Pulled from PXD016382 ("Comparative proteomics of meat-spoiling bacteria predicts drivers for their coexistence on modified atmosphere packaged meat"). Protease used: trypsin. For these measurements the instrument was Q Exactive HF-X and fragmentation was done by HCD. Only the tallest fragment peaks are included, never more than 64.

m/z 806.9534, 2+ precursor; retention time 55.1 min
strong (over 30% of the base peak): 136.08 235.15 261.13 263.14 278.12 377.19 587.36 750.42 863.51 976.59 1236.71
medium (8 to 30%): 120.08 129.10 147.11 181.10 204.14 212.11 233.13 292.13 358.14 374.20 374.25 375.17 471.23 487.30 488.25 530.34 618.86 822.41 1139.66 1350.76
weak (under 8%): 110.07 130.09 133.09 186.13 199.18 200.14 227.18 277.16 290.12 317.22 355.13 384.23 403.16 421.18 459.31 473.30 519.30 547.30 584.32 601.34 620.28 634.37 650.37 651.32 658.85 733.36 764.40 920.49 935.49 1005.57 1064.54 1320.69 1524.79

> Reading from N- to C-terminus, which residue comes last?
Lysine, symbol K.

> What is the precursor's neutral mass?
1611.892 Da, obtained as 2 × (m/z − 1.00728).

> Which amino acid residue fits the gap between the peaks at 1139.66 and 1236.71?
It works out to 97.05, which fits proline (P) (residue mass 97.05).

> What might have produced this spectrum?
VYNPYLIYGGVGLGK
Estimated confidence: 99%

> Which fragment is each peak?
- 235.15: a2
- 1236.71: y12
- 750.42: y8
- 136.08: imm(Y)
- 263.14: b2
- 863.51: y9
- 587.36: y7
- 976.59: y10
- 377.19: b3
- 278.12: internal YN
- 261.13: internal PY
- 233.13: internal PY-CO
- 204.14: y2
- 618.86: y12 2+
- 1139.66: y11
- 375.17: internal YNP
- 1350.76: y13
- 530.34: y6
- 129.10: y1-H2O
- 147.11: y1
- 487.30: internal PYLI
- 374.25: y4
- 212.11: internal NP
- 620.28: b5-NH3
- 317.22: y3
- 199.18: internal LI-CO
- 277.16: internal YL
- 130.09: y1-NH3
- 227.18: internal LI
- 733.36: b6-NH3
- 650.37: internal PYLIY
- 186.13: y2-H2O

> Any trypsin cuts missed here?
No, none.

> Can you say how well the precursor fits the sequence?
m/z calculated: 806.9403. Resulting error: +16.2 ppm.